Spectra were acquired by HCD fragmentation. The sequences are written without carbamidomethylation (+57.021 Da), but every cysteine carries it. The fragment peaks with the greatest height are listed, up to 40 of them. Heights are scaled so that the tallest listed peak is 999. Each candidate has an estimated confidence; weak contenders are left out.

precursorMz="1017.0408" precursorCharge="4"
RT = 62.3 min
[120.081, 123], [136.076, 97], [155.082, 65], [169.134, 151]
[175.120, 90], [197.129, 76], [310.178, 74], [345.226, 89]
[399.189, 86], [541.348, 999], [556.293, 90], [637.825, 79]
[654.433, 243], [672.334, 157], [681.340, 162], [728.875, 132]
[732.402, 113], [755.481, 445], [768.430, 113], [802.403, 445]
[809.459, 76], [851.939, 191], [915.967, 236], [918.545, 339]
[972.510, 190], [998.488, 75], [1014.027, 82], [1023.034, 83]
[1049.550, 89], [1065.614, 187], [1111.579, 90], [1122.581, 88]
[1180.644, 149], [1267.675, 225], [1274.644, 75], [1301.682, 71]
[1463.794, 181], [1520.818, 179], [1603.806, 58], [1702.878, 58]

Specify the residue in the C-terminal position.
Arginine, R.

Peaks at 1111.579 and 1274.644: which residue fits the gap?
Observed 163.065, residue mass 163.063, matched to tyrosine (Y).

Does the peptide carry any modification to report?
No reportable modification.

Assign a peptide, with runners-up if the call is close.
LMHERPAYLYSLEVQLTAQTSLGPVSDFYTLPVGIR
Estimated probability: 99%
Other possibilities: none found

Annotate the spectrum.
* 175.120 = y1
* 345.226 = y3
* 541.348 = y5
* 654.433 = y6
* 755.481 = y7
* 918.545 = y8
* 1065.614 = y9
* 1180.644 = y10
* 1267.675 = y11
* 1463.794 = y13
* 732.402 = y13²⁺
* 1520.818 = y14
* 998.488 = b8
* 1111.579 = b9
* 556.293 = b9²⁺
* 1274.644 = b10
* 637.825 = b10²⁺
* 681.340 = b11²⁺
* 1603.806 = b13
* 802.403 = b13²⁺
* 1702.878 = b14
* 851.939 = b14²⁺
* 915.967 = b15²⁺
* 972.510 = b16²⁺
* 1023.034 = b17²⁺
* 1122.581 = b19²⁺
* 1301.682 = b23²⁺
* 672.334 = b11-H2O²⁺
* 728.875 = b12-H2O²⁺
* 1014.027 = b17-H2O²⁺
* 1049.550 = b18-H2O²⁺
* 155.082 = internal GP
* 169.134 = internal PV-CO
* 197.129 = internal PV
* 399.189 = internal PVSD
* 120.081 = imm(F)
* 136.076 = imm(Y)